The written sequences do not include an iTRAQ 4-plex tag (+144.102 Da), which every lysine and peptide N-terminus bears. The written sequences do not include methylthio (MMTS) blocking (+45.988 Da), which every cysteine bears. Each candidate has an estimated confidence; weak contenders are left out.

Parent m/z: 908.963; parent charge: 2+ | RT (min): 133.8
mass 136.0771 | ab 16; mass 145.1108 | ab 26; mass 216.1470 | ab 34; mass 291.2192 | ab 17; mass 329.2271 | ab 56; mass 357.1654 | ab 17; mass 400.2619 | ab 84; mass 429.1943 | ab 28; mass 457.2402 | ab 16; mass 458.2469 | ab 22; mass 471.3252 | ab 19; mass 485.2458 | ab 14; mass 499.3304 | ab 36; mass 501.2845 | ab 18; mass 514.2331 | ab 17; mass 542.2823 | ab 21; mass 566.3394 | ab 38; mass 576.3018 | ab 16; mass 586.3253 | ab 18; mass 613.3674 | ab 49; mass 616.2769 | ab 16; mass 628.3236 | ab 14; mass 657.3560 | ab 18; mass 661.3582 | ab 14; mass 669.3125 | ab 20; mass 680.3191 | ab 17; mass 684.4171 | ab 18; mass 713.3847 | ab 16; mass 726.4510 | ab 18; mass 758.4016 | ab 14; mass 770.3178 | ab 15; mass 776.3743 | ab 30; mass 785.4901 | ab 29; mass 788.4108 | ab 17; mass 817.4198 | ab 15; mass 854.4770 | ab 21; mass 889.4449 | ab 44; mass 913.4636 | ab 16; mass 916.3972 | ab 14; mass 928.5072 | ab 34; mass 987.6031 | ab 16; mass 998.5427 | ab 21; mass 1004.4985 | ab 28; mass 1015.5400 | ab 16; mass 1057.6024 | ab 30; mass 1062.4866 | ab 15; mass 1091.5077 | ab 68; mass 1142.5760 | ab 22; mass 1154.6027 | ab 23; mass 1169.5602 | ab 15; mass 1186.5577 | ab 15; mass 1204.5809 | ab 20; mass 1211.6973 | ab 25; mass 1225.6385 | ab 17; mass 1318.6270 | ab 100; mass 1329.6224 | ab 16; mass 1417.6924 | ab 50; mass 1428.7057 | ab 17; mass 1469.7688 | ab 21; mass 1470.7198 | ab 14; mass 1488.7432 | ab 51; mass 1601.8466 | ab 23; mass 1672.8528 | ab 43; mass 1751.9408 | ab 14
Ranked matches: {"ALAVNLSDLAAMGAEAR": 0.90}
Modifications: only the fixed ones | Molecular formula: C74[13C]3H133N22[15N]O25S | Calculated mass: 1815.9635 Da | From protein: Thiamine-monophosphate kinase (thiL, A0A2W1K5C5) | Location: 67-83 | Protein's organism: Acidithiobacillus ferrooxidans | Stretches of unproven order: A10-R17
What each peak is:
216.1470,b1
329.2271,b2
400.2619,b3
485.2458,y5-H2O
499.3304,b4
613.3674,b5
616.2769,y6-H2O
726.4510,b6
776.3743,y8
889.4449,y9
928.5072,b8
1004.4985,y10
1091.5077,y11
1186.5577,y12-H2O
1204.5809,y12
1318.6270,y13
1417.6924,y14
1470.7198,y15-H2O
1488.7432,y15
1601.8466,y16

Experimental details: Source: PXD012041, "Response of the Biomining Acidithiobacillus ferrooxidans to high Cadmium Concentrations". The material is from Acidithiobacillus ferrooxidans ATCC 53993. Experimental condition: strain: ATCC 53993; material: cells; itraq mix: control (114), adapted to 100 mM CdSO4 (115), 60 min shock in 75 mM CdSO4 (116). Digestion: trypsin. The mass spectrometer was TripleTOF 5600.